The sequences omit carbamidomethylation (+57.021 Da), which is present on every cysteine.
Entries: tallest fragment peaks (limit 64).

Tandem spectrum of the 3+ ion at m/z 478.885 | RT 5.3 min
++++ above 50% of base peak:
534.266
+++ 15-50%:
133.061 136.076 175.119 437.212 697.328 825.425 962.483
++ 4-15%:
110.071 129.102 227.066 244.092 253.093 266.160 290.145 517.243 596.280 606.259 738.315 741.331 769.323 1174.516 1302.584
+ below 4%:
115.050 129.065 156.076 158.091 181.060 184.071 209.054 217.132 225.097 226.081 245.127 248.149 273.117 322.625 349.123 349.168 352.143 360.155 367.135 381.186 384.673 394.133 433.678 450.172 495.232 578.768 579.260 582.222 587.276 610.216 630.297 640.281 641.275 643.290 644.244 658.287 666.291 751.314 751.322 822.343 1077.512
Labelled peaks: 175.119: y1 +R; 290.145: y2 +D; 437.212: y3 +F; 534.266: y4 +P; 697.328: y5 +Y; 349.168: y5++; 825.425: y6 +K; 962.483: y7 +H; 1077.512: y8 +D; 596.280: y9++ +N; 244.092: b2 +DQ; 610.216: b5 +NDH; 738.315: b6 +K; 158.091: y1-NH3; 273.117: y2-NH3; 517.243: y4-NH3; 1174.516: y9-NH3; 587.276: y9-H2O++; 1302.584: y10-NH3; 226.081: b2-H2O; 227.066: b2-NH3; 582.222: a5; 217.132: int(PF-CO); 225.097: int(DH-CO); 245.127: int(PF); 253.093: int(DH); 266.160: int(HK); 360.155: int(PFD); 367.135: int(NDH); 381.186: int(DHK); 495.232: int(NDHK); 110.071: immonium H; 136.076: immonium Y
Best match: DQNDHKYPFDR
Probability: 99%
PTMs: none; Molecular formula: C62H87N19O21; Backbone bonds with an ion: 9 of 10; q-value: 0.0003; Neutral mass: 1433.633 Da; Residues the ladder does not order: D1-Q2

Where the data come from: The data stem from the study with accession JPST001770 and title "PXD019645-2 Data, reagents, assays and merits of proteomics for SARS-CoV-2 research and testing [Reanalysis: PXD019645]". The digesting enzyme was trypsin. Instrument = Orbitrap Fusion Lumos.